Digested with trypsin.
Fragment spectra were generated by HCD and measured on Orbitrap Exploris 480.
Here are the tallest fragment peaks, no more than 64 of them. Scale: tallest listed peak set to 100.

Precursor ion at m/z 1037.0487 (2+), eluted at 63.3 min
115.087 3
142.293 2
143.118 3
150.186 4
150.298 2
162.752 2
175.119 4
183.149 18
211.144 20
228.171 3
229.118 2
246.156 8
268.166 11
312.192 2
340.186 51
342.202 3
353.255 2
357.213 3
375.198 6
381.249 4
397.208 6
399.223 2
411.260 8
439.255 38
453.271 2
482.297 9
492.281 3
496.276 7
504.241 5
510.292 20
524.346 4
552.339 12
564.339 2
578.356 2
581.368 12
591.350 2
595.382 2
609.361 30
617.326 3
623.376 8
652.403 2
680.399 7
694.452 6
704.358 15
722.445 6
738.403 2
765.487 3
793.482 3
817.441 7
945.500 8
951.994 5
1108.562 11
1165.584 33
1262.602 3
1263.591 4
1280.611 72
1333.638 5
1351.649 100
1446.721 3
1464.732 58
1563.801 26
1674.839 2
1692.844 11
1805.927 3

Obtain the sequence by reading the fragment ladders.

Neutral precursor mass: 2072.083 Da, from m/z 1037.0487 at charge 2+.

y fragments, read from the C-terminus, starting with one water and one proton (19.018):
y1 175.119: +156.101 = R
y2 246.156: +71.037 = A
y3 375.198: +129.042 = E
y4 504.241: +129.043 = E
y5 617.326: +113.085 = L/I
y6 704.358: +87.032 = S
y7 817.441: +113.083 = L/I
y8 945.500: +128.059 = Q
y9 1108.562: +163.062 = Y
y10 1165.584: +57.022 = G
y11 1280.611: +115.027 = possibly D
y12 1351.649: +71.038 = A
y13 1464.732: +113.083 = L/I
y14 1563.801: +99.069 = V
y15 1692.844: +129.043 = E
y16 1805.927: +113.083 = L/I
Interval from the last y ion to the full peptide (MH+): 267.16 = residues left unassigned

b series | from N-terminus | start H+ (1.007):
b(n) 268.166: +267.159 = residues left unassigned
b(n) 381.249: +113.083 = L/I
b(n) 510.292: +129.043 = E
b(n) 609.361: +99.069 = V
b(n) 722.445: +113.084 = L/I
b(n) 793.482: +71.037 = A

These singly charged ions give only part of the sequence: (267.159 Da)LEVLA(115.027 Da)GYQLSLEEAR. L stands for leucine or isoleucine, which have the same mass.

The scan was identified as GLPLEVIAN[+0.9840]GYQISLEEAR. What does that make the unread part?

The gap of 267.159 is GLP, calculated 267.158.
The gap of 115.027 is N[+0.9840], calculated 115.027.
Peptide mass: 2072.079 Da (calculated).

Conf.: very strong
Fragment ions: 1351.649 [y12], 1280.611 [y11], 1464.732 [y13], 340.186 [int(PLE)], 439.255 [int(PLEV)], 1165.584 [y10], 609.361 [b6], 1563.801 [y14], 510.292 [b5], 211.144 [int(LP)], 183.149 [int(LP-CO)], 704.358 [y6], 552.339 [int(PLEVI)], 581.368 [a6], 1692.844 [y15], 1108.562 [y9], 268.166 [b3], 482.297 [a5], 246.156 [y2], 945.500 [y8], 623.376 [int(PLEVIA)], 817.441 [y7], 722.445 [b7], 694.452 [a7], 375.198 [y3], 504.241 [y4], 951.994 [y17++], 1333.638 [y12-H2O], 175.119 [y1], 1263.591 [y11-NH3], 381.249 [b4], 793.482 [b8], 617.326 [y5], 342.202 [int(LEV)], 765.487 [a8], 143.118 [a2], 1446.721 [y13-H2O], 492.281 [b5-H2O], 1805.927 [y16], 1262.602 [y11-H2O], 353.255 [a4], 229.118 [int(EV)], 591.350 [b6-H2O], 453.271 [int(LPLE)], 1674.839 [y15-H2O], 399.223 [int(VIAN[+0.9840])]